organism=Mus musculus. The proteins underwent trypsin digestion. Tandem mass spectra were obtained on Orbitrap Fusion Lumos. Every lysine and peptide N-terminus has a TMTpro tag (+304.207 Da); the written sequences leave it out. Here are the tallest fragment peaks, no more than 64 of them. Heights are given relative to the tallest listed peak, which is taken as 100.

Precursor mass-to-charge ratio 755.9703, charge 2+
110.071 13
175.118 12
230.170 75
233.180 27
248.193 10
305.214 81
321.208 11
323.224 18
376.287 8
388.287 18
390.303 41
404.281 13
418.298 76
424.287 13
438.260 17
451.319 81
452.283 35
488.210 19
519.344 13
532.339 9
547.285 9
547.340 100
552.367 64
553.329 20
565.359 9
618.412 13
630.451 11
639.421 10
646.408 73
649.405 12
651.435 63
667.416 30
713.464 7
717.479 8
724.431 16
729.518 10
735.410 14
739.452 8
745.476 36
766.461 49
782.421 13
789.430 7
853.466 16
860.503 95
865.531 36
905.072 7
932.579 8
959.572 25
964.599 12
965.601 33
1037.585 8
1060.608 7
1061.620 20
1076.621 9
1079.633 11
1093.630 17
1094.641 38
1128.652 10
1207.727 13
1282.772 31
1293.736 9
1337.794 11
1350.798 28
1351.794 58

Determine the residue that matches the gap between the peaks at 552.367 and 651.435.
The residue matching the gap of 99.068 is valine (V), residue mass 99.068.

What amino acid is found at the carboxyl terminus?
It is lysine (K).

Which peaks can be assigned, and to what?
intact tag (305.214) | a1 (390.303) | b1 (418.298) | y1 (451.319) | a2 (519.344) | b2 (547.340) | y2 (552.367) | a3 (618.412) | b3 (646.408) | y3 (651.435) | a4 (717.479) | b4 (745.476) | y4 (766.461) | b5 (860.503) | y5 (865.531) | b6 (959.572) | y6 (964.599) | y7-17 (1076.621) | y7 (1093.630)

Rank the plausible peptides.
LEVVDVTK, probability 0.99

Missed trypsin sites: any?
No missed sites.